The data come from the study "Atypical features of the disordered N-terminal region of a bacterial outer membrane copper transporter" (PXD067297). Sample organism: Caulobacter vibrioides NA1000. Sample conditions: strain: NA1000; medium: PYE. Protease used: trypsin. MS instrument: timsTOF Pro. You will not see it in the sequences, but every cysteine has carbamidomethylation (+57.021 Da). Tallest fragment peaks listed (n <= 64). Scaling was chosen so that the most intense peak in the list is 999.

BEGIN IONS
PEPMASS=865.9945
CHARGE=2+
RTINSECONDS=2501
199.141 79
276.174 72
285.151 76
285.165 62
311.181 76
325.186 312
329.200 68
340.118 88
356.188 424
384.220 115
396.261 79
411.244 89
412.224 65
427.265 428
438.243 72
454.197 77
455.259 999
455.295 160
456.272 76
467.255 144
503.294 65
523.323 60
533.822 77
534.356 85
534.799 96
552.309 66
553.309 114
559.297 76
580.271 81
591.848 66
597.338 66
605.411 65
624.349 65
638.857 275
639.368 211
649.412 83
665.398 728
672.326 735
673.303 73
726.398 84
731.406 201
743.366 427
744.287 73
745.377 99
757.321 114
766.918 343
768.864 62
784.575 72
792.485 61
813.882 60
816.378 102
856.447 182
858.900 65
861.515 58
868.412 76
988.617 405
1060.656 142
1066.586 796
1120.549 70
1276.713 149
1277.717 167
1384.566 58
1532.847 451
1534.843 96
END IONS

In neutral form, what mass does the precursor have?
Neutral mass = 2 × (m/z − 1.00728) = 1729.974 Da.

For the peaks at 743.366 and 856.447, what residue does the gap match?
Taking the difference yields 113.081, in agreement with leucine or isoleucine (L/I), residue mass 113.084.

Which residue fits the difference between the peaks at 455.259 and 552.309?
Measured gap 97.050 versus residue mass 97.053: a match to proline (P).

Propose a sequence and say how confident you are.
VVAGGAPLPLIAPANDQK
Certainty: very high

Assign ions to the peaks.
y6: 672.326
y7: 743.366
y8: 856.447
y10: 1066.586
y12: 1276.713
y12^2+: 638.857
y15^2+: 731.406
y16: 1532.847
y16^2+: 766.918
b2: 199.141
b5: 384.220
b6: 455.259
b7: 552.309
b8: 665.398
b11: 988.617
a6: 427.265
y12 iso1: 1277.717

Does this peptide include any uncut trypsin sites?
None present.

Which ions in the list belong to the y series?
y6, y7, y8, y10, y12, y15 and y16.

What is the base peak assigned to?
m/z 455.259 = b6; the first 6 residues (VVAGGA), charge 1+.

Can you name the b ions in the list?
b2, b5, b6, b7, b8 and b11.